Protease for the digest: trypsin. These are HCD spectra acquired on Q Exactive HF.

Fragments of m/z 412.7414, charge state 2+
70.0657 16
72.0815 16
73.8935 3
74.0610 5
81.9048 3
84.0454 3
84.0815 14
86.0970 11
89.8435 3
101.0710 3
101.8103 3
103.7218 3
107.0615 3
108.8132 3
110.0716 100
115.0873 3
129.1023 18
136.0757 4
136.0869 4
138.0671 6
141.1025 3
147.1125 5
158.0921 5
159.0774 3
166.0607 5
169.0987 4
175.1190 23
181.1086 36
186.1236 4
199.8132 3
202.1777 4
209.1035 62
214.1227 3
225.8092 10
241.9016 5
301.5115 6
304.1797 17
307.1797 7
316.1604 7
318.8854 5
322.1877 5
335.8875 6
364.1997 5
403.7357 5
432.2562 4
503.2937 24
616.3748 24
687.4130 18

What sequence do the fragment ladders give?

Taking the precursor at m/z 412.7414 with its charge of 2+, we get a neutral mass of 823.468 Da.

y series, read from the C-terminus, beginning at water plus a proton (19.018):
y1 175.1190: +156.1012 = R
y 432.2562: +257.1372 = a gap consistent with E + K, or R + T
y 503.2937: +71.0375 = A
y 616.3748: +113.0811 = L/I
y 687.4130: +71.0382 = A
Last y -> MH+ (whole peptide): 137.06 = H

Reading the b ions from the N-terminus, with a proton (1.007) as the start:
b2 209.1035: +208.0962 = a gap consistent with A + H
b3 322.1877: +113.0842 = L/I

Together the steps give HALA<gap 257.1372>R, with each open stretch written as its mass. Each L may be isoleucine.

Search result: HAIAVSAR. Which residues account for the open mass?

VSA accounts for the 257.1372 gap (calc. 257.138).
Its calculated mass is 823.466 Da, and the precursor gives 823.468.

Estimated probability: 99%
Peak identities: immonium H 110.0716, b2 209.1035, a2 181.1086, y6 616.3748, y5 503.2937, y1 175.1190, y7 687.4130, b3-H2O 304.1797, immonium V 72.0815, immonium L/I 86.0970, y3-NH3 316.1604, b3 322.1877, y1-NH3 158.0921, precursor-H2O++ 403.7357, y4 432.2562, internal SA 159.0774